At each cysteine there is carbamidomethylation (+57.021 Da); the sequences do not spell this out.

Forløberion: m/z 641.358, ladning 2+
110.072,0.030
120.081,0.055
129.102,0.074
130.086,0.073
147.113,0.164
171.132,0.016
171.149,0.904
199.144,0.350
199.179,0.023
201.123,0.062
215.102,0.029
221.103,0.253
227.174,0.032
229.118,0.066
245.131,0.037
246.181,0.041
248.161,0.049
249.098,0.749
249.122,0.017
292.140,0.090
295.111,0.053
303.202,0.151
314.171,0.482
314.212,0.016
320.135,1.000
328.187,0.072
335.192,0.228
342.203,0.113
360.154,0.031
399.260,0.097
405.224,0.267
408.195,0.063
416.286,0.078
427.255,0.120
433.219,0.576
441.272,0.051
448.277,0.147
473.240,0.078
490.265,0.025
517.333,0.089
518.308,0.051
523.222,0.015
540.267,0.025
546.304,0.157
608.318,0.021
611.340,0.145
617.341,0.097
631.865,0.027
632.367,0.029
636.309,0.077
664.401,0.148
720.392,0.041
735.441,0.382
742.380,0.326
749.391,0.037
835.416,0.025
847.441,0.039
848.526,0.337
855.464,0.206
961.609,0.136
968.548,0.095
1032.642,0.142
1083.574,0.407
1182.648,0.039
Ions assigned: 147.113 -> y1 +K, 248.161 -> y2 +T, 335.192 -> y3 +S, 448.277 -> y4 +I, 611.340 -> y5 +Y, 742.380 -> y6 +M, 855.464 -> y7 +I, 968.548 -> y8 +L, 1083.574 -> y9 +D, 1182.648 -> y10 +V, 199.144 -> b2 +VV, 314.171 -> b3 +D, 427.255 -> b4 +L, 129.102 -> y1-H2O, 130.086 -> y1-NH3, 171.149 -> a2, 399.260 -> a4, 328.187 -> VDL internal, 342.203 -> DLI internal, 408.195 -> IMY internal, 441.272 -> VDLI internal, 473.240 -> DLIM internal
Plausible peptides: {"VVDLIMYISTK": "confident"}
Mods: none; Molecular formula: C59H100N12O17S; Explained intensity: 43%; Species: Psylliodes chrysocephalus

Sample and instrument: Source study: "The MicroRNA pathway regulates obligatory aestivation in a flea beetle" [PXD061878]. Organism: Psylliodes chrysocephalus. Conditions of this sample: material: whole body, adult females (pool of 4). Proteins were proteolysed with trypsin. Instrument and fragmentation method: Q Exactive, HCD.